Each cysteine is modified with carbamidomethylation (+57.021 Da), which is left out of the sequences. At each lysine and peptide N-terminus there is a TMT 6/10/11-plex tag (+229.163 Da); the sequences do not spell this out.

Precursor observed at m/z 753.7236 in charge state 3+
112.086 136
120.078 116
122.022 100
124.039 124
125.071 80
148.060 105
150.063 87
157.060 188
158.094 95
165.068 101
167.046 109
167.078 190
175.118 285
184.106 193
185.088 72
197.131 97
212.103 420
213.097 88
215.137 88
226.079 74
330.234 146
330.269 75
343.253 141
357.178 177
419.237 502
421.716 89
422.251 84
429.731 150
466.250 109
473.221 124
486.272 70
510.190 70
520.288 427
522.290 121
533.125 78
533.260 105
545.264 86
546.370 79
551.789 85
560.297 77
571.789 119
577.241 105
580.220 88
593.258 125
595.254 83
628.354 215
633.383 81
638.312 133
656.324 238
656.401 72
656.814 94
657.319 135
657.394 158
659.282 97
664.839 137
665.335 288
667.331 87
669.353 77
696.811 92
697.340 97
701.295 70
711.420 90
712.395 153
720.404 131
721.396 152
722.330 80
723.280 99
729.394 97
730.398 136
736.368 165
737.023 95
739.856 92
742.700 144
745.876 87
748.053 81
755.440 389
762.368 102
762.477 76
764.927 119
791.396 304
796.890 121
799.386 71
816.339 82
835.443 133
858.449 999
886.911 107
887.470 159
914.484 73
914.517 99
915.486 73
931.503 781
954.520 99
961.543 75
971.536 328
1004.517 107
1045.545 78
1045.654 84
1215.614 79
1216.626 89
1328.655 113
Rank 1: INGNTELENNPNSLTPFR, 0.99
Mods: only the fixed ones; Molecular formula: C94[13C]4H156N27[15N]O33; Matched intensity: 38%; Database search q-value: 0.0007; Residues whose order the peaks leave open: N2-N4, T5-E6, E8-N9, P11-N12, P16-F17
Fragment ions:
R-NH3 immonium: 112.086
F immonium: 120.078
y1-NH3: 158.094
y1: 175.118
b1: 343.253
internal LEN: 357.178
y3: 419.237
y8++: 466.250
internal TELE: 473.221
y4: 520.288
y10-NH3++: 571.789
b4: 628.354
y5: 633.383
b5-NH3: 712.395
y6: 720.404
parent-NH3+++: 748.053
b6: 858.449
y8-NH3: 914.484
y8-NH3 M+1: 915.486
y8: 931.503
b7-NH3: 954.520
b7: 971.536
y9: 1045.545
b10: 1328.655

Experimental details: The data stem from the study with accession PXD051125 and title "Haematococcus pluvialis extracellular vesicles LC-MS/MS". EVs isolated from culture medium; proteins extracted with an exosome protein kit, reduced with DTT, alkylated with iodoacetamide, trypsin digested, C18 desalted, TMT labelled, HPLC fractionated, LC-MS/MS, MaxQuant. The sample: organism: Haematococcus pluvialis; material: extracellular vesicles from culture medium; treatment: high light (350 µmol/m2/s) and sodium acetate (45 mM) stress; extract: exosome protein extraction kit, tryptic peptides; method: TMT labelling, HPLC fractionation, LC-MS/MS. Protease for the digest: trypsin.